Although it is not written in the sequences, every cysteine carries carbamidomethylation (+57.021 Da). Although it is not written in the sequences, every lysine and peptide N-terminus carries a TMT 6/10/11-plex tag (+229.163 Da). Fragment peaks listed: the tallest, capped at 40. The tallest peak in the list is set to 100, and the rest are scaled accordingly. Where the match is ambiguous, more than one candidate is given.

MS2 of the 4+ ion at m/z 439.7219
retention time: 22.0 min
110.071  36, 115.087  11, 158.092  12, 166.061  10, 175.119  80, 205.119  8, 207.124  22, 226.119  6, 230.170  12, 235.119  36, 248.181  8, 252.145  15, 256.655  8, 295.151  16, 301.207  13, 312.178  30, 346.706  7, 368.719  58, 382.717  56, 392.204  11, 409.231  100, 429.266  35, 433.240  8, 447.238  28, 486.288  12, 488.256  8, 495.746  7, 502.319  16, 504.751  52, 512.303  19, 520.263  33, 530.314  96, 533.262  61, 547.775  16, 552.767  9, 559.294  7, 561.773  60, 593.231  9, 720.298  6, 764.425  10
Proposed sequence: AQTPHEDGGPQPHR (prob. 99%)
Mods: only the fixed ones
Formula: C71[13C]4H115N24[15N]O24
Calculated mass: 1754.8651 Da
Error: -3.8 ppm
Intensity explained: 83%
Bond coverage: 11 of 13
Protein: E3 ubiquitin-protein ligase TRIM56 (TRIM56, Q9BRZ2)
Position in protein: 440-453
Stretches of unproven order: P4-H5, P10-Q11
Interpreted peaks: {"imm H": 110.071, "y1-NH3": 158.092, "y1": 175.119, "y3++": 205.119, "int PH-CO": 207.124, "int PQ": 226.119, "tag ion": 230.170, "int PH": 235.119, "y2-NH3": 295.151, "b1": 301.207, "y2": 312.178, "b5++": 382.717, "y3-NH3": 392.204, "y3": 409.231, "b2": 429.266, "b6++": 447.238, "b7-H2O++": 495.746, "a3": 502.319, "b7++": 504.751, "b3-H2O": 512.303, "y4-NH3": 520.263, "b3": 530.314, "b8++": 533.262, "b9-H2O++": 552.767, "b9++": 561.773, "int PHEDGG": 593.231, "b5": 764.425}

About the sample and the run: The study covers Homo sapiens and Mus musculus. Sample conditions: material: patient-derived xenograft tumor; clinical group: ER-positive breast cancer; fraction: 05. The digest was prepared with trypsin. These are HCD spectra acquired on LTQ Orbitrap.